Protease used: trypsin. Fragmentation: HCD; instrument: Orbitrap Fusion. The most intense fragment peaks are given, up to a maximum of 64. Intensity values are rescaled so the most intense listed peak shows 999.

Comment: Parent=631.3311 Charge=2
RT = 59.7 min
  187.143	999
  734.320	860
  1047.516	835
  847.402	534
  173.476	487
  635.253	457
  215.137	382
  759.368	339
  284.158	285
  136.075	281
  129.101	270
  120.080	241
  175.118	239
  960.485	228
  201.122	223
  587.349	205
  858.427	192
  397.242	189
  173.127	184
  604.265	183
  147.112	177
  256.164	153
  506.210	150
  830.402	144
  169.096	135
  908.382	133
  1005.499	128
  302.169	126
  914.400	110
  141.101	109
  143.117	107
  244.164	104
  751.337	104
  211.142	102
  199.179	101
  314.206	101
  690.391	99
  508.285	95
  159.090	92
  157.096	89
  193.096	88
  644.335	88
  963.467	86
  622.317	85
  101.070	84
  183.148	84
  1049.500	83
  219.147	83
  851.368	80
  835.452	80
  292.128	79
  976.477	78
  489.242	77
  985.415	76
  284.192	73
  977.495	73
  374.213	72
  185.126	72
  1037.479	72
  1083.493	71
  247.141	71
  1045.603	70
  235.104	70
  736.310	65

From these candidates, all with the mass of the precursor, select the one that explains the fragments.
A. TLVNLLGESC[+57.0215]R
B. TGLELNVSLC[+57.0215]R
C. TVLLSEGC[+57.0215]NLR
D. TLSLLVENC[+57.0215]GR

The answer is D. Totals of matched b and y ions: 4 for A, 1 for B, 3 for C and 9 for D.

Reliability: confident
Labelled peaks: 187.143 = a2 | 734.320 = y6 | 1047.516 = y9 | 847.402 = y7 | 635.253 = y5 | 215.137 = b2 | 284.158 = b3-18 | 175.118 = y1 | 960.485 = y8 | 201.122 = int LS | 397.242 = b4-18 | 173.127 = int LS-28 | 506.210 = y4 | 302.169 = b3 | 314.206 = int LSL | 622.317 = p-18^2